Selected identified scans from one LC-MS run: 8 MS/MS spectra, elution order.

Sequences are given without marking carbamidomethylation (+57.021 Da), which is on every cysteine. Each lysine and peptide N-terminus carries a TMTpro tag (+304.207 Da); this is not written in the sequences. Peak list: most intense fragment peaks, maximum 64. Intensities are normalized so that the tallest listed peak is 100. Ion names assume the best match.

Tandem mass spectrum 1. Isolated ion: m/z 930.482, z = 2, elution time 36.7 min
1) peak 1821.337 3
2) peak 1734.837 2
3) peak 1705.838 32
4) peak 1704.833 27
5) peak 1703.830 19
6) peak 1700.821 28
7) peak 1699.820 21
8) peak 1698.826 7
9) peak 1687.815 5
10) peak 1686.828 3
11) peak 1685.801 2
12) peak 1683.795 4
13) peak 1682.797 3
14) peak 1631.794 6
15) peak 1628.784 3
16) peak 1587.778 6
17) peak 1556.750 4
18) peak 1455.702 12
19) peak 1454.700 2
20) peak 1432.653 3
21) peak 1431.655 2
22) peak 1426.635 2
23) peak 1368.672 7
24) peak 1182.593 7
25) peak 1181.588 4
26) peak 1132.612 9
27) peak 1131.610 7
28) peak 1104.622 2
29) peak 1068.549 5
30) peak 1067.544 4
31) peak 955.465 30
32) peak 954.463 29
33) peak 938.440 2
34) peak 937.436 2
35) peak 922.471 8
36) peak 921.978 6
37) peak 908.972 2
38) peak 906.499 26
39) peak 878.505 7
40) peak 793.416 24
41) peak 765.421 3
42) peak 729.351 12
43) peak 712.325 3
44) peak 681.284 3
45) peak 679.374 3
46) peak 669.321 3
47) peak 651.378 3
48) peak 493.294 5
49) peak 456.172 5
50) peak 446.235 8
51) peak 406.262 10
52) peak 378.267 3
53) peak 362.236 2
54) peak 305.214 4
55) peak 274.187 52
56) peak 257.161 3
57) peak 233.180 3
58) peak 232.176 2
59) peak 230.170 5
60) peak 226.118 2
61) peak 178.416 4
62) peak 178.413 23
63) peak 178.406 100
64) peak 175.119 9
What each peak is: 175.119 = y1, 274.187 = y2, 446.235 = y4, 729.351 = y7, 954.463 = y9, 1067.544 = y10, 1181.588 = y11, 1454.700 = y13, 406.262 = b1, 493.294 = b2, 679.374 = b3, 793.416 = b4, 906.499 = b5, 1131.610 = b7, 257.161 = y2-NH3, 712.325 = y7-NH3, 937.436 = y9-NH3, 378.267 = a1, 651.378 = a3, 765.421 = a4, 878.505 = a5, 456.172 = internal PGEGD, 305.214 = cleaved tag, 938.440 = y9-NH3+i, 955.465 = y9+i, 1132.612 = b7+i
Possible peptides:
#1 TSWNIPQPGEGDVR, 0.99
Modifications: only the fixed ones; Elemental formula: C75[13C]7H127N21[15N]2O26; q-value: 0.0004; Protein: 5-formyltetrahydrofolate cyclo-ligase (MTHFS, P49914); Residues the ladder does not order: P6-Q7, P8-E10, G11-D12

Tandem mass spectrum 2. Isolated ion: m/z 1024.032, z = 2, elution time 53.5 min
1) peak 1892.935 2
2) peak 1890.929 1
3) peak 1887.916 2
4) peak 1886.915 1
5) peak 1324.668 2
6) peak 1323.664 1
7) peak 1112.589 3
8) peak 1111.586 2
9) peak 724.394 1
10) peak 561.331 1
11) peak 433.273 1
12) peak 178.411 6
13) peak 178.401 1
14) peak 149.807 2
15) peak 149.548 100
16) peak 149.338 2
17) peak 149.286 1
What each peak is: 1111.586 = y9, 1323.664 = y11, 433.273 = b1, 561.331 = b2, 724.394 = b3, 1112.589 = y9+i
Possible peptides:
#1 QQYPDWNPEILPSR, 0.90
Modifications: only the fixed ones; Elemental formula: C87[13C]7H140N22[15N]2O27; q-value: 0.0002; Protein: Zinc finger protein 638 (ZNF638, Q14966); Residues the ladder does not order: P4-D5, W6-R14

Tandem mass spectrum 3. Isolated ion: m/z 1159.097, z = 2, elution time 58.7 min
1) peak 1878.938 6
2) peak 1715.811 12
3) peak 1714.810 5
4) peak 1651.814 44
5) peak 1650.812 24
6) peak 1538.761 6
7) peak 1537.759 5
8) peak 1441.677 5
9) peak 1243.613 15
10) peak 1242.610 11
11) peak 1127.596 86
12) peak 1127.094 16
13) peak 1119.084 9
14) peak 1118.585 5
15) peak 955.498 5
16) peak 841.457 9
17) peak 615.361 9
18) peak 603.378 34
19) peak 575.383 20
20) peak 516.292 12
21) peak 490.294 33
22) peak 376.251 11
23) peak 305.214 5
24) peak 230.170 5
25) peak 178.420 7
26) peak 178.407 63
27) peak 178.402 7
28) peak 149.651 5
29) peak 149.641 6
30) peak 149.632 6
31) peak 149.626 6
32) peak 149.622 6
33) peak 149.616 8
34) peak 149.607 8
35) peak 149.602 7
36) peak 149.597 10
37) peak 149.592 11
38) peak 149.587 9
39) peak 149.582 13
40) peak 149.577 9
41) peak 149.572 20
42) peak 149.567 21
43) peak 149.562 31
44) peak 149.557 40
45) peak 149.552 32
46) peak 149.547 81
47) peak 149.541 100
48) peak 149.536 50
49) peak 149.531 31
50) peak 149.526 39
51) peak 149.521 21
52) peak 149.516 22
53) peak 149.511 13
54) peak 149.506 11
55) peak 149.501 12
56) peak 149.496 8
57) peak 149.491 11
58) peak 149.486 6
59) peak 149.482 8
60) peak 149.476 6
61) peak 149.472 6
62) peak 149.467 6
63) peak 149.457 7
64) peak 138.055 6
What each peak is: 516.292 = y4, 615.361 = y5, 841.457 = y7, 955.498 = y8, 1242.610 = y11, 1714.810 = y15, 376.251 = b1, 490.294 = b2, 603.378 = b3, 1650.812 = y15-CH4SO, 575.383 = a3, 1127.094 = parent-CH4SO²⁺, 305.214 = cleaved tag, 1243.613 = y11+i, 1651.814 = y15-CH4SO+i
Possible peptides:
#1 ANIPIM(ox)DTGENPEVPFPR, 0.90
Modifications: oxidation on M6; Elemental formula: C96[13C]7H162N24[15N]2O32S; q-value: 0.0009; Protein: V-type proton ATPase 116 kDa subunit a 1 (ATP6V0A1, Q93050); Residues the ladder does not order: P4-D7, T8-E10, P12-E13, P15-R18

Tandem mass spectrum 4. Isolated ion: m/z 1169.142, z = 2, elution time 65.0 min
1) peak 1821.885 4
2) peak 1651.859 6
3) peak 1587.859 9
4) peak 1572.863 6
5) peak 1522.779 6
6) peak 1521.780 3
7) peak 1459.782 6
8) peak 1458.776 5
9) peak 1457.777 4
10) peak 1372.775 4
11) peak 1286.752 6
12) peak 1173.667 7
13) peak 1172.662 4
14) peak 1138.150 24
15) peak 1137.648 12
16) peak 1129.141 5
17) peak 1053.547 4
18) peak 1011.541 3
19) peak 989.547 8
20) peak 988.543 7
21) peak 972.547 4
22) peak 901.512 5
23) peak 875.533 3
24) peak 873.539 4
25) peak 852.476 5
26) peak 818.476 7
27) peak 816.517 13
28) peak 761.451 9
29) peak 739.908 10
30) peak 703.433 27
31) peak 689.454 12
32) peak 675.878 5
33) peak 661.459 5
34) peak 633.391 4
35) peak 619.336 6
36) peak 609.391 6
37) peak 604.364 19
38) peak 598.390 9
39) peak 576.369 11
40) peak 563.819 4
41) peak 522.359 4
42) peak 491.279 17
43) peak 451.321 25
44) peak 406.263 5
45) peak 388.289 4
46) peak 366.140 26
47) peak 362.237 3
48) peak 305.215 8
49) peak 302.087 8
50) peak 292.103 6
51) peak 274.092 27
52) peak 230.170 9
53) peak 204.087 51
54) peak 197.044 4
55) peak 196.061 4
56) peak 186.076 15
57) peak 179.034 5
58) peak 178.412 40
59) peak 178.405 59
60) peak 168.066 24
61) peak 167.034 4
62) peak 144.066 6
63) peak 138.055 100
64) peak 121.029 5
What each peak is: 451.321 = y1, 598.390 = y2, 761.451 = y3, 818.476 = y4, 1521.780 = y11, 362.237 = b1, 491.279 = b2, 604.364 = b3, 703.433 = b4, 816.517 = b5, 873.539 = b6, 1172.662 = b9, 1372.775 = b11, 901.512 = y5-CH4SO, 988.543 = y6-CH4SO, 1457.777 = y11-CH4SO, 576.369 = a3, 305.215 = cleaved tag, 989.547 = y6-CH4SO+i, 1458.776 = y11-CH4SO+i, 1459.782 = y11-CH4SO+2i
Possible peptides:
#1 GEIVIGGQNISM(ox)GYFK, 0.99
Modifications: oxidation on M12; Elemental formula: C93[13C]14H171N21[15N]4O30S; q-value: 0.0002; Protein: Long-chain-fatty-acid--CoA ligase 4 (ACSL4, O60488); Residues the ladder does not order: G7-N9, I10-S11

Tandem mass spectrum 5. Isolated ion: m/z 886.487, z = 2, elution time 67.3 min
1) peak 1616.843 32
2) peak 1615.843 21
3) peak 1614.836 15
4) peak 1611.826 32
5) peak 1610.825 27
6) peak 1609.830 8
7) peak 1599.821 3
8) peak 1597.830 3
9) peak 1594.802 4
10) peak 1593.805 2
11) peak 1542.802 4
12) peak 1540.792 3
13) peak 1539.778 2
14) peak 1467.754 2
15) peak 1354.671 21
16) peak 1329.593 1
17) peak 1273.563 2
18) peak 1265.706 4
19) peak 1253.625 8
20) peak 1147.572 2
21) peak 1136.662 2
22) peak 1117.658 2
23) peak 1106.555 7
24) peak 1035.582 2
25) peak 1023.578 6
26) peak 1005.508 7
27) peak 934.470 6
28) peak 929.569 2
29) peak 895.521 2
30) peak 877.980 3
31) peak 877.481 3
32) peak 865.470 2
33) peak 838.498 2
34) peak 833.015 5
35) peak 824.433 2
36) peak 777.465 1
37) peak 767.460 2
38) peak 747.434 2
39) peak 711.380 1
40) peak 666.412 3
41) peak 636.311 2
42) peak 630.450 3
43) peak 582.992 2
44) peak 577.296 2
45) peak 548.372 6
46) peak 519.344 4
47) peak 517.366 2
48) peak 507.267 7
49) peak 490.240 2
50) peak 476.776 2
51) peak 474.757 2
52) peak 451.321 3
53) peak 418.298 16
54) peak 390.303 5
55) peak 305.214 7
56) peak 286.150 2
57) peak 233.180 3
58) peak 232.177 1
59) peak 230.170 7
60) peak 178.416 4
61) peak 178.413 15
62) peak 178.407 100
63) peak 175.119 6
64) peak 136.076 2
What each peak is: 175.119 = y1, 507.267 = y4, 636.311 = y5, 934.470 = y9, 1005.508 = y10, 1106.555 = y11, 1253.625 = y12, 1354.671 = y13, 418.298 = b1, 519.344 = b2, 666.412 = b3, 767.460 = b4, 838.498 = b5, 895.521 = b6, 1023.578 = b8, 1136.662 = b9, 1265.706 = b10, 286.150 = y2-NH3, 490.240 = y4-NH3, 390.303 = a1, 877.481 = parent-H2O²⁺, 877.980 = parent-NH3²⁺, 305.214 = cleaved tag
Possible peptides:
#1 LTFTAGGAIEFGQR, 0.99
Modifications: only the fixed ones; Elemental formula: C74[13C]7H127N19[15N]2O23; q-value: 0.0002; Protein: WW domain-binding protein 2 (WBP2, Q969T9); Residues the ladder does not order: G7-A8, F11-Q13

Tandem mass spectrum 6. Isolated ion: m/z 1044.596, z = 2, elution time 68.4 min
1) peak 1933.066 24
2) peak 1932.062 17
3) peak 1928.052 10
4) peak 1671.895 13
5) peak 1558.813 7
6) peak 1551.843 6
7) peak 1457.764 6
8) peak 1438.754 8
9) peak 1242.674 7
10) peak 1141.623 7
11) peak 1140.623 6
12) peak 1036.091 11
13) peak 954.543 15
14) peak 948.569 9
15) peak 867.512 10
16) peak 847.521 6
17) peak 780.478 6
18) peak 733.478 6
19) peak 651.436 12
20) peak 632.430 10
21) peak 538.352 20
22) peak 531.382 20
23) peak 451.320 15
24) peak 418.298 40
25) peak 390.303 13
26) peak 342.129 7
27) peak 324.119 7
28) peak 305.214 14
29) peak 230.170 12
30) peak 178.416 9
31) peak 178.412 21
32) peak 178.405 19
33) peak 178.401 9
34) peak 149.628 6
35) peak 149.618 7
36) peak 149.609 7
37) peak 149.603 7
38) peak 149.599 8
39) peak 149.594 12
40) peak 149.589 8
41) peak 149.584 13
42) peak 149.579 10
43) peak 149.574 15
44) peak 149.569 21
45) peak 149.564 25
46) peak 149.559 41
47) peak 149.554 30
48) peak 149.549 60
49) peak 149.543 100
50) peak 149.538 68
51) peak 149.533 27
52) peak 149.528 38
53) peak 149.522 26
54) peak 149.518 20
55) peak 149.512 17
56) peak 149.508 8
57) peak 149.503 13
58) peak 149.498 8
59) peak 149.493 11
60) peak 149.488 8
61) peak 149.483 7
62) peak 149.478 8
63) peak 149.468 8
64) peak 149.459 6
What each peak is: 451.320 = y1, 538.352 = y2, 651.436 = y3, 780.478 = y4, 867.512 = y5, 954.543 = y6, 1140.623 = y7, 418.298 = b1, 531.382 = b2, 632.430 = b3, 733.478 = b4, 847.521 = b5, 948.569 = b6, 1438.754 = y10-H2O, 390.303 = a1, 1036.091 = parent-NH3²⁺, 305.214 = cleaved tag, 1141.623 = y7+i
Possible peptides:
#1 ILTTNTWSSELSK, 0.99
Modifications: only the fixed ones; Elemental formula: C81[13C]14H156N18[15N]4O29; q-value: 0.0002; Protein: UDP-glucose 6-dehydrogenase (UGDH, O60701); Residues the ladder does not order: none

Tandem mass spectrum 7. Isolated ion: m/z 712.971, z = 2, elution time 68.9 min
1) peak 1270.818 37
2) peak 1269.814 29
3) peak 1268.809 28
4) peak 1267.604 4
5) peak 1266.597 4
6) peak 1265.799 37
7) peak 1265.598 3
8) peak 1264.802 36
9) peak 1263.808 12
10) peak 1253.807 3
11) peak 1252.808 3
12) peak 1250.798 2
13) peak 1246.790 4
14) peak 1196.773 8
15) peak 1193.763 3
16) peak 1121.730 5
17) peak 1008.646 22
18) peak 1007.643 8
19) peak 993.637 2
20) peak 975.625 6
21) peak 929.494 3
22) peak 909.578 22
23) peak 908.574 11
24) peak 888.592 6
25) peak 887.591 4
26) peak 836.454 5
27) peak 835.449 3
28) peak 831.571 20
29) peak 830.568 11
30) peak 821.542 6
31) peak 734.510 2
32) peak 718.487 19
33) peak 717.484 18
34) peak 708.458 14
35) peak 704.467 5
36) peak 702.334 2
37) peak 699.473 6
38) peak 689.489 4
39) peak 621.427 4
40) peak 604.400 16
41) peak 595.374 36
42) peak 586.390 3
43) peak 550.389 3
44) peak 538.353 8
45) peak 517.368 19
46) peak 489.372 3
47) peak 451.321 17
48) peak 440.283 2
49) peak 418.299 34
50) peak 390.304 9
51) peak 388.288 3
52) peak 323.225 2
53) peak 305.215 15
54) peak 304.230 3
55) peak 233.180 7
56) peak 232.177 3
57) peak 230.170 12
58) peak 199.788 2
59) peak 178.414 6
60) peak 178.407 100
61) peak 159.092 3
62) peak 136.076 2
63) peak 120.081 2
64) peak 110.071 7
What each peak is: 451.321 = y1, 538.353 = y2, 595.374 = y3, 708.458 = y4, 821.542 = y5, 908.574 = y6, 1007.643 = y7, 418.299 = b1, 517.368 = b2, 604.400 = b3, 717.484 = b4, 830.568 = b5, 887.591 = b6, 586.390 = b3-H2O, 699.473 = b4-H2O, 390.304 = a1, 489.372 = a2, 689.489 = a4, 305.215 = cleaved tag
Possible peptides:
#1 LVSLIGSK, 0.99
Modifications: only the fixed ones; Elemental formula: C53[13C]14H119N11[15N]4O17; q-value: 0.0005; Protein: Proteasome subunit alpha type-1 (PSMA1, P25786); Residues the ladder does not order: none

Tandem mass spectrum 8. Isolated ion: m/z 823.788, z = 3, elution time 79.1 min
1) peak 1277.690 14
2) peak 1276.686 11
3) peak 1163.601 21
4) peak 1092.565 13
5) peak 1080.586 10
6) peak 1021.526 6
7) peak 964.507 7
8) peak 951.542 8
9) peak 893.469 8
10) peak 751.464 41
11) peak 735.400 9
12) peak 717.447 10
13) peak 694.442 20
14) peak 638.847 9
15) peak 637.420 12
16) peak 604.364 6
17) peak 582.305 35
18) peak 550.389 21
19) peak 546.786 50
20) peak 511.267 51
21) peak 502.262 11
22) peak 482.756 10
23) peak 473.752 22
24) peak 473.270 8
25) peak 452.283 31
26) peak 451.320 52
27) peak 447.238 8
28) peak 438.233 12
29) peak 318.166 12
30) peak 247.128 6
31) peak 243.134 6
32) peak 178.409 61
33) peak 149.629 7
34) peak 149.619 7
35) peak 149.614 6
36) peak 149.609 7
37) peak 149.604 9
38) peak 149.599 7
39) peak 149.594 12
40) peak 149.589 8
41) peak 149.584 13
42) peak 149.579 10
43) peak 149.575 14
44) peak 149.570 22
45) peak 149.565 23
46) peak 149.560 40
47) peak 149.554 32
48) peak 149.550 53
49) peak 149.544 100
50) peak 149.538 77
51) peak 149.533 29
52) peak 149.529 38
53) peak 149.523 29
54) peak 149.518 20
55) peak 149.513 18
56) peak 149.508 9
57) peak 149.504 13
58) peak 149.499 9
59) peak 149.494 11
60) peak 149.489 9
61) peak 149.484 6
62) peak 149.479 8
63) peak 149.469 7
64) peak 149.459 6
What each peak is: 451.320 = y1, 550.389 = y2, 637.420 = y3, 694.442 = y4, 751.464 = y5, 951.542 = y7, 1080.586 = y8, 452.283 = b1, 735.400 = b4, 893.469 = b6, 964.507 = b7, 1021.526 = b8, 1092.565 = b9, 1163.601 = b10, 1276.686 = b11, 1277.690 = b11+i
Possible peptides:
#1 FPGEGTAGAALLEEAGGSVK, 0.99
Modifications: only the fixed ones; Elemental formula: C97[13C]14H179N23[15N]4O35; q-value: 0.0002; Protein: Lysine-specific demethylase 4B (KDM4B, O94953); Residues the ladder does not order: P2-E4, G5-T6, E14-A15

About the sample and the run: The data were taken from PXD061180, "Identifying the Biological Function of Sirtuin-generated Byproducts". Material from Homo sapiens was analysed. Experimental condition: strain: HCT116; material: cell lysate; extract: soluble fraction after 48-58 °C heat gradient; multiplexed treatments: water control, O-acetyl-ADP-ribose, ADP-ribose, nicotinamide, NAD, AMP (1 mM each). The peptides come from proteins digested with trypsin. Instrument = Orbitrap Fusion Lumos; fragmentation = HCD.